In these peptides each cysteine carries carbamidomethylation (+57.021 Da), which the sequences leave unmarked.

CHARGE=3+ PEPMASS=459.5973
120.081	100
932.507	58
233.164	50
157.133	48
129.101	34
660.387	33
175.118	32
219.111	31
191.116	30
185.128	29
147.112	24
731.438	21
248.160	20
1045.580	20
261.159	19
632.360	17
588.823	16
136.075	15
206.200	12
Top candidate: LAFLSNVEDLKK (confidence 0.99)
Modified residues: none
Molecular formula: C63H105N15O19
Monoisotopic mass: 1375.7711 Da
Explained intensity: 79%
Protein: CRAL-TRIO domain-containing protein (CELE_T03F7.7, Q8I4G3)
Position in protein: 228-239
Organism: Caenorhabditis elegans
Fragment ions:
ion	m/z
Imm-F	120.081
y1-H2O	129.101
y1	147.112
a2	157.133
b2	185.128
int. AF-CO	191.116
int. AF	219.111
int. FL-CO	233.164
int. FL	261.159
y5	632.360
y6	731.438
y8	932.507
y9	1045.580

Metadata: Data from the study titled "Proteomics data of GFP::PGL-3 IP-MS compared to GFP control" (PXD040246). Organism: Caenorhabditis elegans. Sample conditions: material: embryos; treatment: heat stress (26 °C); extract: GFP-Trap immunoprecipitation. The digesting enzyme was trypsin. The spectra come from Orbitrap Exploris 480, and fragmentation was by HCD.